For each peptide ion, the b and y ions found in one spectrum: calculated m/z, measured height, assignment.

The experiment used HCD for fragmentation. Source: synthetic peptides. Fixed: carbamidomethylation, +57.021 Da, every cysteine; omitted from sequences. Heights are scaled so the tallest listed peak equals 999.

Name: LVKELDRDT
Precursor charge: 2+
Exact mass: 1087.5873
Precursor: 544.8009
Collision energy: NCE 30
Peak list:
438.725 (999) = y7++
876.442 (609) = y7
748.347 (599) = y6
120.066 (260) = y1
488.259 (250) = y8++
619.305 (200) = y5
213.160 (180) = b2
235.092 (160) = y2
485.272 (120) = b8++
506.221 (100) = y4
391.194 (70) = y3

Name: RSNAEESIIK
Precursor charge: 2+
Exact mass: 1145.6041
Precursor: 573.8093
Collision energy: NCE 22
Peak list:
887.422 (999) = b8
1000.506 (949) = b9
147.113 (649) = y1
260.197 (519) = y2
687.306 (340) = b6
460.313 (290) = y4
774.338 (290) = b7
444.215 (160) = b8++
558.263 (160) = b5
589.356 (150) = y5
500.757 (100) = b9++
990.510 (80) = y9
387.672 (60) = b7++

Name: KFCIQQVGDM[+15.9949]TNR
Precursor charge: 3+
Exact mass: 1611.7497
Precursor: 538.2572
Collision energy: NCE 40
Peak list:
709.293 (999) = y6
549.285 (755) = b4
175.119 (533) = y1
436.201 (533) = b3
390.210 (444) = y3
677.344 (400) = b5
289.162 (355) = y2
537.245 (355) = y4
805.403 (200) = b6
276.171 (178) = b2
652.272 (155) = y5
808.362 (155) = y7
339.176 (133) = b5++
589.285 (89) = y10++
269.126 (44) = y4++
936.420 (22) = y8

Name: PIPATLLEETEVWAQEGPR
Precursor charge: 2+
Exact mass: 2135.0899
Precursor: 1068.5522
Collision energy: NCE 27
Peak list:
963.484 (999) = y17++
1430.655 (539) = y12
843.411 (390) = y7
1172.569 (350) = y10
1301.612 (350) = y11
942.479 (270) = y8
1543.739 (270) = y13
657.331 (250) = y6
329.193 (240) = y3
211.144 (220) = b2
593.366 (120) = b6
175.119 (110) = y1
1757.870 (100) = y15
1925.960 (90) = y17
458.236 (80) = y4
586.294 (80) = y5
706.450 (80) = b7
964.535 (70) = b9

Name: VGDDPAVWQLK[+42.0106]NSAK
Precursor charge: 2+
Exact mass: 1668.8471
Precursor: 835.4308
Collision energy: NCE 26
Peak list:
1016.552 (999) = y8
642.359 (539) = y11++
654.309 (400) = b7
830.473 (320) = y7
1283.711 (310) = y11
387.151 (280) = b4
555.241 (270) = b6
1115.621 (230) = y9
702.414 (200) = y6
589.330 (160) = y5
419.225 (130) = y4
840.389 (110) = b8
1186.658 (110) = y10
272.124 (60) = b3
626.322 (60) = b11++
305.182 (50) = y3
968.447 (50) = b9
484.204 (40) = b5
699.872 (40) = y12++
1081.531 (40) = b10
147.113 (30) = y1
157.097 (30) = b2
218.150 (30) = y2
785.897 (20) = y14++
1251.637 (20) = b11
1398.738 (20) = y12
1365.680 (10) = b12

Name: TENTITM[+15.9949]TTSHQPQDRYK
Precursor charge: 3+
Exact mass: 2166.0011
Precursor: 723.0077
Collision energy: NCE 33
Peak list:
804.875 (999) = y13++
806.416 (679) = y6
231.098 (639) = b2
968.963 (539) = y16++
861.417 (350) = y14++
911.941 (240) = y15++
446.188 (160) = b4
680.834 (160) = y11++
754.352 (160) = y12++
466.277 (140) = y3
934.474 (130) = y7
345.140 (110) = b3
1158.565 (90) = y9
1071.533 (70) = y8
1259.613 (60) = y10
579.786 (50) = y9++
630.310 (50) = y10++
403.711 (30) = y6++
536.270 (30) = y8++
1360.660 (30) = y11
147.113 (20) = y1
581.304 (20) = y4

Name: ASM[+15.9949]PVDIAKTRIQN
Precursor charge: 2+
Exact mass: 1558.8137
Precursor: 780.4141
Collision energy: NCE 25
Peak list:
627.862 (999) = y11++
1254.716 (470) = y11
701.380 (290) = y12++
830.484 (290) = y7
1058.595 (240) = y9
714.387 (230) = b13++
943.568 (230) = y8
631.352 (190) = y5
306.112 (160) = b3
759.447 (150) = y6
502.233 (90) = b5
617.260 (80) = b6
530.305 (70) = y4
744.896 (70) = y13++
730.344 (60) = b7
1157.664 (60) = y10
261.119 (50) = y2
801.381 (50) = b8
1299.709 (40) = b12
403.165 (30) = b4
650.358 (30) = b12++
929.476 (30) = b9
1030.524 (30) = b10

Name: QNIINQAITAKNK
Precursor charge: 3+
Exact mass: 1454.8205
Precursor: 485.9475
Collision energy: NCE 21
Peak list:
494.283 (999) = y9++
550.825 (879) = y10++
607.367 (320) = y11++
561.336 (250) = y5
674.420 (160) = y6
356.193 (110) = b3
664.388 (110) = y12++
243.109 (100) = b2
437.261 (100) = y8++
337.713 (80) = y6++
745.457 (70) = y7
281.171 (60) = y5++
373.232 (50) = y7++
460.288 (50) = y4
711.378 (50) = b6
782.416 (50) = b7
147.113 (20) = y1
261.156 (20) = y2
469.277 (20) = b4
655.365 (20) = b12++
389.251 (10) = y3
583.320 (10) = b5

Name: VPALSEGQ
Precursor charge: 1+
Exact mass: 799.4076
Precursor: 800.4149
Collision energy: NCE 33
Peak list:
268.166 (999) = b3
701.346 (619) = y7
381.250 (579) = b4
204.098 (340) = y2
197.128 (290) = b2
468.282 (280) = b5
420.173 (250) = y4
597.324 (250) = b6
533.257 (230) = y5
654.346 (190) = b7
147.076 (180) = y1
333.140 (160) = y3

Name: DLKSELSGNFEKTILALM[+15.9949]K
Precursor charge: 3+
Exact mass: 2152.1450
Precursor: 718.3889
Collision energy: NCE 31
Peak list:
805.485 (999) = y7
591.353 (939) = y5
478.269 (639) = y4
704.438 (639) = y6
963.024 (370) = y17++
898.977 (350) = y16++
294.148 (340) = y2
686.372 (300) = b6
773.404 (300) = b7
147.113 (290) = y1
830.425 (290) = b8
407.232 (270) = y3
725.365 (270) = b13++
674.841 (240) = b12++
734.397 (180) = y13++
873.967 (180) = b16++
690.881 (160) = y12++
781.907 (160) = b14++
790.939 (160) = y14++
573.288 (150) = b5
662.371 (150) = y11++
229.118 (100) = b2
357.213 (90) = b3
855.461 (90) = y15++
444.245 (80) = b4

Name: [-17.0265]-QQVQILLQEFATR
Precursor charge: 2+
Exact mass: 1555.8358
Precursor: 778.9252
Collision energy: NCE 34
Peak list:
977.541 (999) = y8
467.225 (709) = b4
864.457 (709) = y7
339.166 (679) = b3
751.373 (500) = y6
580.309 (480) = b5
240.098 (390) = b2
1090.625 (370) = y9
623.315 (260) = y5
494.272 (230) = y4
347.204 (150) = y3
175.119 (140) = y1
1218.684 (120) = y10
276.167 (110) = y2
693.393 (80) = b6
806.477 (10) = b7

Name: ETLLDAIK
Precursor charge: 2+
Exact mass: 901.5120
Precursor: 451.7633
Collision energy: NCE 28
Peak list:
446.261 (999) = y4
559.345 (889) = y5
672.429 (440) = y6
331.234 (270) = y3
147.113 (200) = y1
260.197 (170) = y2
336.718 (170) = y6++
231.098 (90) = b2
773.477 (40) = y7
344.182 (20) = b3
387.242 (20) = y7++